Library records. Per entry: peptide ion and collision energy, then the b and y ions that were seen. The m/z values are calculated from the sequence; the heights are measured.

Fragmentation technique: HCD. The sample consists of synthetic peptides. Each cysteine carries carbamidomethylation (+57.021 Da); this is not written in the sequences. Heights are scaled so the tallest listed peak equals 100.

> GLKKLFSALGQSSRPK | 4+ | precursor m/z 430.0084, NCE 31
-----
- 574.331 (100) (y5)
- 759.411 (73) (y7)
- 659.380 (44) (b13²⁺)
- 487.299 (37) (y4)
- 380.209 (36) (y7²⁺)
- 147.113 (33) (y1)
- 436.751 (32) (y8²⁺)
- 171.113 (31) (b2)
- 423.266 (30) (b8²⁺)
- 515.786 (24) (y10²⁺)
- 845.524 (21) (b8)
- 244.166 (19) (y2)
- 702.389 (19) (y6)
- 472.270 (19) (y9²⁺)
- 479.808 (18) (b9²⁺)
- 709.909 (15) (y13²⁺)
- 589.320 (12) (y11²⁺)
- 287.669 (12) (y5²⁺)
- 872.495 (10) (y8)
- 540.387 (10) (b5)
- 508.319 (9) (b10²⁺)
- 351.698 (9) (y6²⁺)
- 645.862 (8) (y12²⁺)
- 427.303 (6) (b4)
-----

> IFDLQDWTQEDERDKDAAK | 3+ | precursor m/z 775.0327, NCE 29
-----
- 1031.969 (100) (y17²⁺)
- 853.884 (47) (y14²⁺)
- 376.187 (41) (b3)
- 1105.503 (38) (y18²⁺)
- 796.371 (35) (y13²⁺)
- 917.914 (34) (y15²⁺)
- 974.456 (32) (y16²⁺)
- 147.113 (17) (y1)
- 703.331 (16) (y12²⁺)
- 261.160 (15) (b2)
- 289.187 (14) (y3)
- 732.356 (11) (b6)
- 1047.506 (5) (y9)
- 1405.655 (4) (y12)
- 932.480 (4) (y8)
- 532.309 (4) (y5)
- 652.807 (4) (y11²⁺)
- 466.743 (3) (y8²⁺)
- 404.214 (3) (y4)
-----

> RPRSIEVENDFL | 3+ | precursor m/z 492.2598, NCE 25
-----
- 598.805 (100) (b10²⁺)
- 672.339 (39) (b11²⁺)
- 132.102 (14) (y1)
- 541.291 (7) (b9²⁺)
- 484.270 (6) (b8²⁺)
- 419.748 (5) (b7²⁺)
- 279.170 (2) (y2)
- 370.214 (2) (b6²⁺)
-----

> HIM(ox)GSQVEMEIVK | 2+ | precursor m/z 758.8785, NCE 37
-----
- 251.150 (100) (b2)
- 147.113 (42) (y1)
- 246.181 (28) (y2)
- 1158.492 (24) (b10)
- 898.409 (23) (b8)
- 1266.607 (14) (y11)
- 670.298 (13) (b6)
- 769.366 (13) (b7)
- 1029.449 (10) (b9)
- 359.265 (10) (y3)
- 488.308 (10) (y4)
- 449.708 (4) (b8²⁺)
- 619.348 (3) (y5)
- 515.228 (3) (b9²⁺)
-----

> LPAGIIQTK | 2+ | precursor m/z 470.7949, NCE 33
-----
- 414.253 (100) (y8²⁺)
- 730.446 (84) (y7)
- 659.409 (59) (y6)
- 827.499 (25) (y8)
- 489.303 (23) (y4)
- 339.203 (14) (b4)
- 376.219 (13) (y3)
- 248.160 (12) (y2)
- 211.144 (12) (b2)
- 452.287 (9) (b5)
- 147.113 (6) (y1)
- 602.387 (6) (y5)
- 282.181 (2) (b3)
- 565.371 (1) (b6)
- 693.429 (1) (b7)
-----

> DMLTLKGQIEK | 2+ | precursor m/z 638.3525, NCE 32
-----
- 247.075 (100) (b2)
- 916.546 (64) (y8)
- 574.320 (58) (y5)
- 702.414 (51) (y6)
- 515.319 (39) (y9²⁺)
- 815.499 (38) (y7)
- 147.113 (34) (y1)
- 360.159 (26) (b3)
- 461.206 (25) (b4)
- 458.777 (25) (y8²⁺)
- 1029.630 (23) (y9)
- 276.155 (22) (y2)
- 580.839 (18) (y10²⁺)
- 887.466 (15) (b8)
- 389.239 (9) (y3)
- 1000.550 (6) (b9)
- 517.298 (4) (y4)
- 408.253 (4) (y7²⁺)
- 351.711 (4) (y6²⁺)
- 1129.592 (4) (b10)
- 759.407 (3) (b7)
- 565.300 (1) (b10²⁺)
-----

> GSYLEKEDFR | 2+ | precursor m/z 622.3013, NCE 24
-----
- 322.187 (100) (y2)
- 922.415 (52) (b8)
- 823.394 (21) (y6)
- 694.352 (18) (y5)
- 308.124 (13) (b3)
- 550.275 (12) (y8²⁺)
- 566.257 (10) (y4)
- 468.743 (9) (y7²⁺)
- 936.479 (9) (y7)
- 421.208 (6) (b4)
- 593.791 (5) (y9²⁺)
- 437.214 (4) (y3)
- 807.388 (3) (b7)
- 175.119 (3) (y1)
- 1099.542 (2) (y8)
- 412.201 (1) (y6²⁺)
- 145.061 (1) (b2)
- 678.346 (1) (b6)
- 1069.484 (1) (b9)
- 347.680 (1) (y5²⁺)
-----

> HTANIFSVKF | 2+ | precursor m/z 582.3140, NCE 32
-----
- 166.086 (100) (y1)
- 294.181 (91) (y2)
- 537.278 (51) (b5)
- 239.114 (36) (b2)
- 771.378 (35) (b7)
- 870.447 (34) (b8)
- 684.346 (22) (b6)
- 424.194 (20) (b4)
- 1026.562 (18) (y9)
- 925.514 (17) (y8)
- 480.282 (16) (y4)
-----

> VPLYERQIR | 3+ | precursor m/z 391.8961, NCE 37
-----
- 489.280 (100) (y7²⁺)
- 432.738 (54) (y6²⁺)
- 537.806 (41) (y8²⁺)
- 175.119 (41) (y1)
- 286.685 (19) (y4²⁺)
- 416.262 (11) (y3)
- 288.203 (6) (y2)
- 351.206 (6) (y5²⁺)
- 197.128 (4) (b2)
- 864.469 (2) (y6)
- 572.363 (2) (y4)
- 701.405 (1) (y5)
- 977.553 (1) (y7)
- 758.420 (1) (b6)
-----

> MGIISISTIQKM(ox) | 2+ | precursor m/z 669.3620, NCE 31
-----
- 302.153 (100) (b3)
- 923.487 (74) (y8)
- 723.371 (54) (y6)
- 294.148 (42) (y2)
- 189.069 (41) (b2)
- 1036.571 (30) (y9)
- 422.207 (25) (y3)
- 836.455 (24) (y7)
- 636.339 (15) (y5)
- 535.291 (12) (y4)
- 502.269 (11) (b5)
- 166.053 (10) (y1)
- 415.237 (10) (b4)
- 1206.676 (4) (y11)
- 615.353 (3) (b6)
- 518.789 (2) (y9²⁺)
- 418.731 (1) (y7²⁺)
- 1149.655 (1) (y10)
- 702.385 (1) (b7)
- 916.517 (1) (b9)
- 803.433 (1) (b8)
- 462.247 (1) (y8²⁺)
- 1044.576 (1) (b10)
-----

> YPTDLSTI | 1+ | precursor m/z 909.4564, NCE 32
-----
- 477.198 (100) (b4)
- 261.123 (42) (b2)
- 590.282 (35) (b5)
- 362.171 (18) (b3)
- 677.314 (14) (b6)
- 746.393 (14) (y7)
- 233.150 (7) (y2)
- 778.362 (6) (b7)
- 320.182 (3) (y3)
- 132.102 (2) (y1)
-----

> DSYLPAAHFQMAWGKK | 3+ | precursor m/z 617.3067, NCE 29
-----
- 686.353 (100) (y12²⁺)
- 742.895 (19) (y13²⁺)
- 366.130 (12) (b3)
- 147.113 (11) (y1)
- 824.427 (9) (y14²⁺)
- 602.308 (6) (y10²⁺)
- 995.513 (6) (y8)
- 566.790 (6) (y9²⁺)
- 637.827 (5) (y11²⁺)
- 1132.572 (4) (y9)
- 203.066 (4) (b2)
- 848.445 (4) (y7)
- 589.346 (4) (y5)
- 518.309 (4) (y4)
- 332.229 (2) (y3)
- 720.386 (2) (y6)
- 275.208 (1) (y2)
-----

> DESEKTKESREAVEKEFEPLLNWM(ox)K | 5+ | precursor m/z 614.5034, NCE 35
-----
- 707.354 (100) (y5)
- 594.270 (97) (y4)
- 809.881 (65) (b14²⁺)
- 245.077 (61) (b2)
- 294.148 (61) (y2)
- 718.006 (57) (b18³⁺)
- 750.357 (57) (b19³⁺)
- 147.113 (54) (y1)
- 480.228 (47) (y3)
- 745.360 (44) (b13²⁺)
- 459.249 (43) (y7²⁺)
- 917.491 (41) (y7)
- 788.052 (39) (b20³⁺)
- 751.040 (27) (y18³⁺)
- 818.389 (22) (b7)
- 873.929 (22) (b15²⁺)
- 674.992 (16) (b17³⁺)
- 938.450 (16) (b16²⁺)
- 820.439 (15) (y6)
- 1076.506 (14) (b18²⁺)
- 695.826 (13) (b12²⁺)
- 625.969 (12) (b16³⁺)
- 708.026 (8) (y17³⁺)
- 540.257 (7) (b14³⁺)
- 332.109 (5) (b3)
-----